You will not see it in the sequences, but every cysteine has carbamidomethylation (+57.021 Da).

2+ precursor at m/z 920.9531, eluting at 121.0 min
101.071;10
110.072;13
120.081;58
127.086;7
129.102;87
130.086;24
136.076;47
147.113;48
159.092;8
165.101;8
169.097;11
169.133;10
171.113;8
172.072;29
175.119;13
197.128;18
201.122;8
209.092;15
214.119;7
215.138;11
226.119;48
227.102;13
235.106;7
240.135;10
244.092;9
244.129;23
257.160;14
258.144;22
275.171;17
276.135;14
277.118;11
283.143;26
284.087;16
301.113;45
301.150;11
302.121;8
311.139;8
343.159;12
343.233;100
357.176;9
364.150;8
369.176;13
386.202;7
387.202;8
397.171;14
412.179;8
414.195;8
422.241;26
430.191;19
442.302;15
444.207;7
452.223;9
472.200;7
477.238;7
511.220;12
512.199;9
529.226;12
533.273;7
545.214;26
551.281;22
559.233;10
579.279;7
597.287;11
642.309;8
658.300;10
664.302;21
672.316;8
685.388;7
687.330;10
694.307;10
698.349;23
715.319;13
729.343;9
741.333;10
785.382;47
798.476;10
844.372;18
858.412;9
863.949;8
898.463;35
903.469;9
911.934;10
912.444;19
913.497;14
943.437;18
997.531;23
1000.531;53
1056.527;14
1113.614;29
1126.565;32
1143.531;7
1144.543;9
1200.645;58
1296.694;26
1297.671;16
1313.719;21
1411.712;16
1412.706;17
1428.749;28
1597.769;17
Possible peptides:
#1 DKGEDGLEVLSFEFQK	very strong
Modifications: none; Elemental formula: C82H125N19O29; Calculated monoisotopic mass: 1839.8891 Da; Mass error: +1.4 ppm; Matched intensity: 48%; Bonds covered: 13 of 15; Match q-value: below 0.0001; Measured neutral mass: 1839.892 Da; Order not shown by the fragments: D1-K2, G6-L7
Peak assignments: 101.071 (imm Q), 120.081 (imm F), 129.102 (y1-H2O), 130.086 (y1-NH3), 147.113 (y1), 226.119 (b2-H2O), 227.102 (b2-NH3), 244.129 (b2), 257.160 (y2-H2O), 258.144 (y2-NH3), 275.171 (y2), 283.143 (b3-H2O), 301.150 (b3), 364.150 (int SFE), 412.179 (b4-H2O), 422.241 (y3), 430.191 (b4), 511.220 (int SFEF), 533.273 (y4-H2O), 545.214 (b5), 551.281 (y4), 687.330 (a7), 698.349 (y5), 715.319 (b7), 785.382 (y6), 844.372 (b8), 898.463 (y7), 911.934 (prec-H2O++), 912.444 (prec-NH3++), 943.437 (b9), 997.531 (y8), 1056.527 (b10), 1126.565 (y9), 1143.531 (b11), 1144.543 (b11 isotope), 1296.694 (y11), 1411.712 (y12), 1412.706 (y12 isotope), 1597.769 (y14)

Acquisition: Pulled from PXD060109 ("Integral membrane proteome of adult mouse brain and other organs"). Derived from Mus musculus. The sample: genotype: wild type; material: intestine; extract: integral membrane fraction (carbonate-extracted); time: adult. Protein cleavage by trypsin.